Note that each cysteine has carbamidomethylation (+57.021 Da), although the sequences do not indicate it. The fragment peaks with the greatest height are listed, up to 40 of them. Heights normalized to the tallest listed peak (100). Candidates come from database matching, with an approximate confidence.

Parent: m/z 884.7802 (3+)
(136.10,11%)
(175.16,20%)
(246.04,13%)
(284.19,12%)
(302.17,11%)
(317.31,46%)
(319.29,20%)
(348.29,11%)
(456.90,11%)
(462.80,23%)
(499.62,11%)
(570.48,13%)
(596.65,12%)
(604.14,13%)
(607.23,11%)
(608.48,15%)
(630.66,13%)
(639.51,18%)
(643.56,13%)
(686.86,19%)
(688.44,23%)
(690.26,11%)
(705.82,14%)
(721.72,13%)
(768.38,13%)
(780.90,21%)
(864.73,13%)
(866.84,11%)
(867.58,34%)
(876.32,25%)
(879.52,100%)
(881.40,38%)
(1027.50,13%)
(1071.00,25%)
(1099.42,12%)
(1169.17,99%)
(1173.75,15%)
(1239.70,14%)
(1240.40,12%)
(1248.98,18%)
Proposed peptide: RAVGEALARPGGAAPGEAEGAQGFDAAR, probability 0.90
Mods: none
Bond coverage: 11 of 27
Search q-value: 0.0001
Precursor neutral mass: 2651.319 Da
Stretches of unproven order: A2-E5, A6-A8, P10-A13, P15-E17, A18-E19, G20-D25
Annotation:
175.16 → y1
246.04 → y2
317.31 → y3
462.80 → b9++
604.14 → b13++
639.51 → b14++
768.38 → b8
780.90 → b17++
864.73 → y19++
881.40 → b19++
1071.00 → y23++
1239.70 → b27++ or y27-H2O++
1248.98 → y27++

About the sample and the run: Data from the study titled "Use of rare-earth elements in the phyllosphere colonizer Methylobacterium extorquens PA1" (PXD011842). organism=Methylorubrum extorquens PA1. Recorded for this sample: strain: PA1; material: bacterial cells. Proteins were cut into peptides with trypsin. Tandem mass spectra were obtained on Orbitrap Fusion by means of HCD fragmentation. Expect fragment mass errors of up to 0.5 m/z.